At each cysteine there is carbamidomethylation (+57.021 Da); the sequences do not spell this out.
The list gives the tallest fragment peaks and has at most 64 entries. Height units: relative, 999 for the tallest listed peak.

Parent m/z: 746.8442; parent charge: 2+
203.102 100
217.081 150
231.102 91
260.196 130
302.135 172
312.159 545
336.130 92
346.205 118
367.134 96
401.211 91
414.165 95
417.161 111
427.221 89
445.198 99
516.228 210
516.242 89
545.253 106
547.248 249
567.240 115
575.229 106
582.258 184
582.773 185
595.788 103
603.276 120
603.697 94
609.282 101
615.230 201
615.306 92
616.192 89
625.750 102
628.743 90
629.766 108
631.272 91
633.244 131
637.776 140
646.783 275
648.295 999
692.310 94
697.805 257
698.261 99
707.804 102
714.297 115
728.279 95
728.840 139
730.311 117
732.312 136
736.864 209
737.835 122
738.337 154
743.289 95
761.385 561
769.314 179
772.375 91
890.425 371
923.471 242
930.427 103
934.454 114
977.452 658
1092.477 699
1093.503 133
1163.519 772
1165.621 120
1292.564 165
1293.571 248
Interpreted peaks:
648.295 → y5
1163.519 → y10
1092.477 → y9
977.452 → y8
761.385 → y6
312.159 → b3-H2O
890.425 → y7
646.783 → y11++
547.248 → y4
1293.571 → y11 iso1
516.228 → b5
582.258 → y10++
302.135 → TEA internal
1292.564 → y11
738.337 → precursor-NH3++
217.081 → SE internal
637.776 → y11-H2O++
732.312 → b7
737.835 → precursor-H2O++
714.297 → b7-H2O
417.161 → TEAN(+0.98) internal
401.211 → b4
631.272 → y5-NH3
Suggested sequence: VTEAN(+0.98)SELTNEER (prob. 0.99)
Elemental formula: C59H97N17O28
Intensity explained: 59%
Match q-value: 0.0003
Stretches of unproven order: V1-T2, N10-R13

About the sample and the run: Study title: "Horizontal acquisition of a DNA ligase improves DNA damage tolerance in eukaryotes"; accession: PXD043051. Organism: Adineta vaga. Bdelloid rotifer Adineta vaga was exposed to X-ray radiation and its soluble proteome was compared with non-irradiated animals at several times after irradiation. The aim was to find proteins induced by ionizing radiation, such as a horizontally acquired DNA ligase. Sample conditions: material: whole animal soluble protein extract. The protein sample was treated with trypsin for digestion. The measurements were made on timsTOF Pro.